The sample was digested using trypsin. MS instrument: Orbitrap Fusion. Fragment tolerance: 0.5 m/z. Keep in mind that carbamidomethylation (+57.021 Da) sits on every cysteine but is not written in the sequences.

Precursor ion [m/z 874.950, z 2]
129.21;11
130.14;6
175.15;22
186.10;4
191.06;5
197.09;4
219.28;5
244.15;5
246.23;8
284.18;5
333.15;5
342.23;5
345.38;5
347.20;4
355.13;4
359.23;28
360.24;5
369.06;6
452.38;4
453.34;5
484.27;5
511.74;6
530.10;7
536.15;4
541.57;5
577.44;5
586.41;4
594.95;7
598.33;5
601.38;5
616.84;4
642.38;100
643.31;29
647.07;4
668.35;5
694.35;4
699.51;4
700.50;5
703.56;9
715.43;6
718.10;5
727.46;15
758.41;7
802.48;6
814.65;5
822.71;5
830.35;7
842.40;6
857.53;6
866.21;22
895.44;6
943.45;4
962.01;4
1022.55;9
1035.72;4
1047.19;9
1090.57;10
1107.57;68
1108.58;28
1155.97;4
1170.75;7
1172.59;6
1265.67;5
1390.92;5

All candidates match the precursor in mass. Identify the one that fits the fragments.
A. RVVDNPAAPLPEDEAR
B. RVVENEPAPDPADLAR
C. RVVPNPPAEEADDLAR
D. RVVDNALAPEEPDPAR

B. b and y ions matched: 3 for A, 14 for B, 6 for C and 4 for D.

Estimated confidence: 99%
Labelled peaks:
* 175.15 = y1 +R
* 246.23 = y2 +A
* 359.23 = y3 +L
* 642.38 = y6 +PAD
* 1022.55 = y10
* 511.74 = y10^2
* 1265.67 = y12 +NE
* 355.13 = b3 +RVV
* 484.27 = b4 +E
* 598.33 = b5 +N
* 727.46 = b6 +E
* 895.44 = b8 +PA
* 1107.57 = b10 +PD
* 342.23 = y3-NH3
* 1090.57 = b10-NH3
* 129.21 = a1
* 699.51 = a6
* 866.21 = prec-H2O^2
* 360.24 = y3 iso1
* 643.31 = y6 iso1
* 1108.58 = b10 iso1